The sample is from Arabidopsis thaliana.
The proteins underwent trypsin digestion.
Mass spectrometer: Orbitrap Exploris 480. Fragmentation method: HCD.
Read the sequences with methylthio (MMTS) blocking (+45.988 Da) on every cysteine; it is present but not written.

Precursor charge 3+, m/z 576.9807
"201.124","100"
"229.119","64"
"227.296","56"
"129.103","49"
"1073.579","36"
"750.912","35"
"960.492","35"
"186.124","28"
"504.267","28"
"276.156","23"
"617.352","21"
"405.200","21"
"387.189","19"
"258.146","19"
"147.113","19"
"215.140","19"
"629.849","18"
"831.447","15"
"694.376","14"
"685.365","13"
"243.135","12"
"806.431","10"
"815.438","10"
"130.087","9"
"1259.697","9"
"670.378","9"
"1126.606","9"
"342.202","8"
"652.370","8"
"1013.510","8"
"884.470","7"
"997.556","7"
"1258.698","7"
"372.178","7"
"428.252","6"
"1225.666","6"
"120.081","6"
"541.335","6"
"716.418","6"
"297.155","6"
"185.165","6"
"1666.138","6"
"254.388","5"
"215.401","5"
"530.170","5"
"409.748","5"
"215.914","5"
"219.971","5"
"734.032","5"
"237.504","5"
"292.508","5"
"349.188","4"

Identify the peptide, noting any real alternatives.
VELEGKLEDVIVEEK
Match confidence: 0.99

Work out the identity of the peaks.
| m/z | ion |
|---|---|
| 201.12 | a2 |
| 229.12 | b2 |
| 129.10 | y1-H2O |
| 1073.58 | y9 |
| 750.91 | y13++ |
| 960.49 | y8 |
| 186.12 | internal-GK |
| 504.27 | y4 |
| 276.16 | y2 |
| 617.35 | y5 |
| 405.20 | y3 |
| 387.19 | y3-H2O |
| 258.15 | y2-H2O |
| 147.11 | y1 |
| 215.14 | internal-EL-CO |
| 629.85 | y11++ |
| 831.45 | y7 |
| 694.38 | y12++ |
| 685.37 | y12-H2O++ |
| 243.14 | internal-EL |
| 806.43 | y14-H2O++ |
| 815.44 | y14++ |
| 130.09 | y1-NH3 |
| 1259.70 | y11 M+1 |
| 342.20 | b3 |
| 1013.51 | b9 |
| 1258.70 | y11 |
| 372.18 | internal-ELE |
| 428.25 | internal-LEGK |
| 1225.67 | b11 |
| 716.42 | y6 |

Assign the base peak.
m/z 201.124: a2, the first 2 residues (VE), charge 1+, minus CO.

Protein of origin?
Neurofilament protein-like protein (At3g05900, F4J9K9), residues 282 to 296 (other genes whose proteins hold it: 2).

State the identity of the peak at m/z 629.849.
The identity of the m/z 629.849 peak is y11++: the last 11 residues (GKLEDVIVEEK), charge 2+.